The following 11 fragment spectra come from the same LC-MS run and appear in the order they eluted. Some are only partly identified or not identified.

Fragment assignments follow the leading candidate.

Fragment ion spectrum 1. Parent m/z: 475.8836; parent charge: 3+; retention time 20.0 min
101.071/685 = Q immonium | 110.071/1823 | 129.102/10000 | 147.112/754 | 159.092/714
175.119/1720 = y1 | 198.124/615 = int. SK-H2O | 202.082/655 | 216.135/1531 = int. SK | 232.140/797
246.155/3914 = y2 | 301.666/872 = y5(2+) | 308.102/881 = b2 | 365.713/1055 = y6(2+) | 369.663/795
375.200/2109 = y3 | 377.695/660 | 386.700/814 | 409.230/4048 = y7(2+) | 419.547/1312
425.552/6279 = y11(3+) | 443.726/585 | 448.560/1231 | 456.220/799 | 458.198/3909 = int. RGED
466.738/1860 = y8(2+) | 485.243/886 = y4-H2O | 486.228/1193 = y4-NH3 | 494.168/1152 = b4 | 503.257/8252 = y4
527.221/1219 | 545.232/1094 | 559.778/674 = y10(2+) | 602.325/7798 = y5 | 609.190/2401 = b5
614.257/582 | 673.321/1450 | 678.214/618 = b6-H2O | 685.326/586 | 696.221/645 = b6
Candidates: {"C[Trioxidation]RGEDSKVQEAR": 0.85, "none of these": 0.15}
Precursor mass error: -1.7 ppm; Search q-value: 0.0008; Protein: Phospholipid phosphatase 3 (Plpp3, Q99JY8); Observed mass: 1424.629 Da; Residues the ladder does not order: G3-E4

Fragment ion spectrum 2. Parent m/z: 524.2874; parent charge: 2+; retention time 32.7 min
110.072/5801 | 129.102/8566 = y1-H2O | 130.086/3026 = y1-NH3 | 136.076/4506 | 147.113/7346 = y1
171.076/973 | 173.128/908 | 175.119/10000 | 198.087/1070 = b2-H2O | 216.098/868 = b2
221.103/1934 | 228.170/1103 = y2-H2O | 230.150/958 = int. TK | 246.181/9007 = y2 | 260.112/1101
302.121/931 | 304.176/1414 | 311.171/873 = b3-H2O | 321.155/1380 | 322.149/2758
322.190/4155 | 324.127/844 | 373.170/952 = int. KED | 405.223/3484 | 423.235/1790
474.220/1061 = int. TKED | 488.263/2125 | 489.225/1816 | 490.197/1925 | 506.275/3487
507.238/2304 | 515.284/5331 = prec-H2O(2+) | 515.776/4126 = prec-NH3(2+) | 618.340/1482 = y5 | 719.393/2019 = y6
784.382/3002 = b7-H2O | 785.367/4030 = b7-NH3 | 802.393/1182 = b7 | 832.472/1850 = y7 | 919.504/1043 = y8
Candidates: {"QSLTKEDVK": 0.99}
Precursor mass error: -0.5 ppm; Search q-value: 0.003; Protein: Excitatory amino acid transporter 1 (Slc1a3, P56564); Observed mass: 1046.560 Da; Residues the ladder does not order: K5-D7

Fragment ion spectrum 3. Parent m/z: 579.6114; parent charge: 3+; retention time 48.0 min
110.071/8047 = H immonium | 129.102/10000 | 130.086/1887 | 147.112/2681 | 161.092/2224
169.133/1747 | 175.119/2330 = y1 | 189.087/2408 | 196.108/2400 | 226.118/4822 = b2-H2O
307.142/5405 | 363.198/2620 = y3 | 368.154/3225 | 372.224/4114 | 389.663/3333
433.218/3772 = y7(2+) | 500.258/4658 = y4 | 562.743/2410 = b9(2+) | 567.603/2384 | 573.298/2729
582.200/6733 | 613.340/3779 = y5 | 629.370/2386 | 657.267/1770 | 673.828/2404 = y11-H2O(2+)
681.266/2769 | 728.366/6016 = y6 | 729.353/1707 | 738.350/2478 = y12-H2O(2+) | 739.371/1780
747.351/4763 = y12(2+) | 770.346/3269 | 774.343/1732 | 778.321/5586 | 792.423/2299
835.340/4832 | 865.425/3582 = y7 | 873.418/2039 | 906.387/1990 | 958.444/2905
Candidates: {"[Formyl]-SKEEQELHDIHSTR": 0.75, "S[Formyl]KEEQELHDIHSTR": 0.10, "none of these": 0.15}
Protein: Neuronal membrane glycoprotein M6-a (Gpm6a, P35802); Observed mass: 1735.812 Da

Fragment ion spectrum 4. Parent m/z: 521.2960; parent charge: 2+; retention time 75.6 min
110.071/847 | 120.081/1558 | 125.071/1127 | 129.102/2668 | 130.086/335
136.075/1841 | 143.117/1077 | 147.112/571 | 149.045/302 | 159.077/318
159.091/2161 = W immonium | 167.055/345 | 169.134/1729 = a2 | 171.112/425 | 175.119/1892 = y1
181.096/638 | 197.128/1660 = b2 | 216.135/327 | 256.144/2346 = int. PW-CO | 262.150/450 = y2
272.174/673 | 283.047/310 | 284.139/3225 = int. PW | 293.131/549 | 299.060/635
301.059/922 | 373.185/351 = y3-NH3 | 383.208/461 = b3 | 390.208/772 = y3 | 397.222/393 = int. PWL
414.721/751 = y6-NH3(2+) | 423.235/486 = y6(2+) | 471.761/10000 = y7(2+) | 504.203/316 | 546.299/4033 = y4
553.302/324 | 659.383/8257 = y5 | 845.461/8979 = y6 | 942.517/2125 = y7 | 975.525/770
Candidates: {"VPWLK[Formyl]QSR": 0.90}
Precursor mass error: +0.7 ppm; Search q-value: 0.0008; Protein: Isoform 4 of Myelin basic protein (Mbp, P04370-4); Observed mass: 1040.577 Da; Residues the ladder does not order: none

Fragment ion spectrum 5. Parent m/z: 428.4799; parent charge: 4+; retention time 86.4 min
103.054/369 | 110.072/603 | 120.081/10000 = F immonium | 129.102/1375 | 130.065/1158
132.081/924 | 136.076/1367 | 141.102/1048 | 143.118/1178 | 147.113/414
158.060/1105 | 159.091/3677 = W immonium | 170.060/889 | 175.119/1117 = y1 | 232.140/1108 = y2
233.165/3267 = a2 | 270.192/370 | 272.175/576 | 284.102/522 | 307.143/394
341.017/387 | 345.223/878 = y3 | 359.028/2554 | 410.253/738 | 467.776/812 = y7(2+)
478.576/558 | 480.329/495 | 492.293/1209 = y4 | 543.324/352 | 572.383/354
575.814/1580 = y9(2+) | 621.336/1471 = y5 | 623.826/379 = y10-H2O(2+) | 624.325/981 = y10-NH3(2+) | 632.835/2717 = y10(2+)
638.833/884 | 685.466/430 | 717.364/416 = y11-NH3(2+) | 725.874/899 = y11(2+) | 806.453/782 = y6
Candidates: {"FIWNSEKK[Carbamidomethyl]EFLGR": 0.80, "none of these": 0.20}
Observed mass: 1709.890 Da

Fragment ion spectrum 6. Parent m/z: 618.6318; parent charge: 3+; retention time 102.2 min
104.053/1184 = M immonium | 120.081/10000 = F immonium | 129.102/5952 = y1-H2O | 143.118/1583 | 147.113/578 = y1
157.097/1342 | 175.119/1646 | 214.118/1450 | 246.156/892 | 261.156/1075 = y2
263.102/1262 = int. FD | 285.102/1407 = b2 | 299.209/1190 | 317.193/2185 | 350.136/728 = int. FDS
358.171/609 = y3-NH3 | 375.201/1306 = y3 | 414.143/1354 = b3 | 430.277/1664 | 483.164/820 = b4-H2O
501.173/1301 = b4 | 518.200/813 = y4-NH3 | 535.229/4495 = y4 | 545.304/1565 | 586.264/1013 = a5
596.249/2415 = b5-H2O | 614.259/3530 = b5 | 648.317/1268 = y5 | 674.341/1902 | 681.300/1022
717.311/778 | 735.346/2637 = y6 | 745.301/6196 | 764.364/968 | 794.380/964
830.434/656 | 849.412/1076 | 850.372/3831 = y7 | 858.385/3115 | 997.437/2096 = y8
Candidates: {"M[Oxidation]HESLKLFDSIC[Carbamidomethyl]NNK picked at isotope +2": 0.95}
Protein: Isoform Alpha-2 of Guanine nucleotide-binding protein G(o) subunit alpha (Gnao1, P18872-2); Observed mass: 1852.874 Da (M+2 peak); Residues the ladder does not order: M1-H2, K6-L7

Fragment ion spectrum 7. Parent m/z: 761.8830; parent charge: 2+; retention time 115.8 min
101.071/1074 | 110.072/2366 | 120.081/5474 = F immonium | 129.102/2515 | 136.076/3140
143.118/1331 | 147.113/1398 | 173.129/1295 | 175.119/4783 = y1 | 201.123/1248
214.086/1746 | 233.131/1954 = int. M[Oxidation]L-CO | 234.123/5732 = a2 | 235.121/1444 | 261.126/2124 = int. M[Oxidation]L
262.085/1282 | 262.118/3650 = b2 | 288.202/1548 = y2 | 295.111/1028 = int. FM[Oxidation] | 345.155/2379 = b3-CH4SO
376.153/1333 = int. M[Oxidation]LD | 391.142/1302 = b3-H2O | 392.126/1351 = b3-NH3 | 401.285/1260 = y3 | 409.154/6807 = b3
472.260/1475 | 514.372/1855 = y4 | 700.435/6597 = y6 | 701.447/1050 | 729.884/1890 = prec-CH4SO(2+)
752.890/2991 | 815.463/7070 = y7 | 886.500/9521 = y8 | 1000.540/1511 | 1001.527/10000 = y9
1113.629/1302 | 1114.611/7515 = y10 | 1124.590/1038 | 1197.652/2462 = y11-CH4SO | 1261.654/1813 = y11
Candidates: {"NFM[Oxidation]LDAN[Deamidated]GELLIR": 0.99}
Precursor mass error: +1.1 ppm; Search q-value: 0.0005; Protein: Contactin-1 (Cntn1, P12960); Observed mass: 1521.751 Da; Residues the ladder does not order: N1-F2, G8-E9

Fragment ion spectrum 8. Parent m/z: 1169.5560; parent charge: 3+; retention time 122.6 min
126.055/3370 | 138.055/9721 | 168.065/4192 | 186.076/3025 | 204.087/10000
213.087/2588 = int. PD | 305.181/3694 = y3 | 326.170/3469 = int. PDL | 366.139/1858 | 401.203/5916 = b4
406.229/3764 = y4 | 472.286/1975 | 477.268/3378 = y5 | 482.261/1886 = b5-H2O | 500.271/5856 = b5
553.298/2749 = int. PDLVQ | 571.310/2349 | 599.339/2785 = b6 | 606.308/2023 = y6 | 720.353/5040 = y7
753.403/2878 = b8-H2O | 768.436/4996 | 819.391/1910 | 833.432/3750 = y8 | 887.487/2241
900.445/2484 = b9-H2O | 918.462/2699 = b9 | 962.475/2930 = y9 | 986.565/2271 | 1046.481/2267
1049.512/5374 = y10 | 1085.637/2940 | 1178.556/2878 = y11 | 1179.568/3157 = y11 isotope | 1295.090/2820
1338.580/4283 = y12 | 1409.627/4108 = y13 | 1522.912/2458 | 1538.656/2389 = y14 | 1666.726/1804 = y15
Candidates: {"VTEAVVATM[Oxidation]PEGLTPDLVQEAC[Carbamidomethyl]ESELNEATGTK picked at isotope +1": 0.85, "none of these": 0.15}
Protein: Reticulon-4 (Rtn4, Q99P72); Observed mass: 3505.646 Da (M+1 peak); Residues the ladder does not order: V1-A4, A7-M9, P10-V18, G31-K33

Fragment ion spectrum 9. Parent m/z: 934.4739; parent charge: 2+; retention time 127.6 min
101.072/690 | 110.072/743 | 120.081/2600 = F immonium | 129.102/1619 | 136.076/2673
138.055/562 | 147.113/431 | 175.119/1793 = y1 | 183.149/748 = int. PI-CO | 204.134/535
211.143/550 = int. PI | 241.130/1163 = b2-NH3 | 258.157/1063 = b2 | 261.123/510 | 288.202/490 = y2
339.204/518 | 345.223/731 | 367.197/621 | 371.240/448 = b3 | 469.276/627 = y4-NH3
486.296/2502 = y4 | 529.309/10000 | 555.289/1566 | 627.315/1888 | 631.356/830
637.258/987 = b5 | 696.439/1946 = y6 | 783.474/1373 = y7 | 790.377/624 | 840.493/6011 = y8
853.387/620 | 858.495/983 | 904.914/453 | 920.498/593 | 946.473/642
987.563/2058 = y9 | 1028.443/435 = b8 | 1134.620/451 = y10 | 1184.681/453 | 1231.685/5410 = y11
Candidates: {"TRLDC[Trioxidation]PFFGSPIPTLR": 0.85, "none of these": 0.15}
Precursor mass error: +1.8 ppm; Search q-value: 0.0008; Protein: Neurofascin (Nfasc, Q810U3); Observed mass: 1866.933 Da; Residues the ladder does not order: T1-R2, D4-C5, P11-I12, P13-T14

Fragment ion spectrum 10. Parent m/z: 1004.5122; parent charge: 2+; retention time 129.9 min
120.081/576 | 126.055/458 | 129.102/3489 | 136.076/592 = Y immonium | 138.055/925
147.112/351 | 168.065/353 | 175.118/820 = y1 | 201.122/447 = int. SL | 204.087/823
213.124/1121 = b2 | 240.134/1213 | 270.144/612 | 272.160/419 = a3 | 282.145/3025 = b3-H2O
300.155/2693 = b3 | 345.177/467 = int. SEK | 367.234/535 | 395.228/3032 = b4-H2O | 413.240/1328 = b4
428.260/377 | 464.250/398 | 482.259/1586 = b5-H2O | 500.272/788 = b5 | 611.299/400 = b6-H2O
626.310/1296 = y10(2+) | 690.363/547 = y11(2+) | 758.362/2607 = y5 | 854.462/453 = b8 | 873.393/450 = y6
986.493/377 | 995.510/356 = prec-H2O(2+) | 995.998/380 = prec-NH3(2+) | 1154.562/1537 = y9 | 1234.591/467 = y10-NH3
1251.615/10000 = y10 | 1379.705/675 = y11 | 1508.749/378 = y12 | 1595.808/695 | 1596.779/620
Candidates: {"[Formyl]-LASLSEKPPAIDWAYYR": 0.85, "none of these": 0.15}
Precursor mass error: -0.2 ppm; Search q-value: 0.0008; Protein: ATP synthase peripheral stalk subunit d, mitochondrial (Atp5pd, Q9DCX2); Observed mass: 2007.010 Da; Residues the ladder does not order: L1-A2, P9-I11, W13-Y16

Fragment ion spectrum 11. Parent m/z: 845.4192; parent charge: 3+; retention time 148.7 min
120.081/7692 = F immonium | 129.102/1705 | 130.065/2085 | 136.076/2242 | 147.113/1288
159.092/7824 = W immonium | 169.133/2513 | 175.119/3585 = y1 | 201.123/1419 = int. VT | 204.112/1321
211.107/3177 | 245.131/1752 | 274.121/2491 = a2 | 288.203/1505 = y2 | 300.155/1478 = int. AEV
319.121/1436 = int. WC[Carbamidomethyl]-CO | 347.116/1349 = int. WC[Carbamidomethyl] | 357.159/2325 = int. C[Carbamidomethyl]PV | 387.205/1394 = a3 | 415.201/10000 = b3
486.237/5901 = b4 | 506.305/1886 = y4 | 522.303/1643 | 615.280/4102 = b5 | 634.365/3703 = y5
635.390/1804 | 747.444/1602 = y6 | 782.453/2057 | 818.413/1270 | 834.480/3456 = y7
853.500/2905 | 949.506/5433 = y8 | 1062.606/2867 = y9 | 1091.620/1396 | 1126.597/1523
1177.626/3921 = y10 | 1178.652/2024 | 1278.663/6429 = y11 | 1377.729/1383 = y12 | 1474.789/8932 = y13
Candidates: {"[Formyl]-C[Carbamidomethyl]LIAEVWC[Carbamidomethyl]PVTDLDSIQFALR": 0.40, "none of these": 0.60}
Observed mass: 2533.236 Da

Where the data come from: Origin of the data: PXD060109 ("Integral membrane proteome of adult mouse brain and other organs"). The sample under study is from Mus musculus. Sample conditions: genotype: wild type; material: forebrain; extract: integral membrane fraction (carbonate-extracted); time: adult. Digestion was done with trypsin.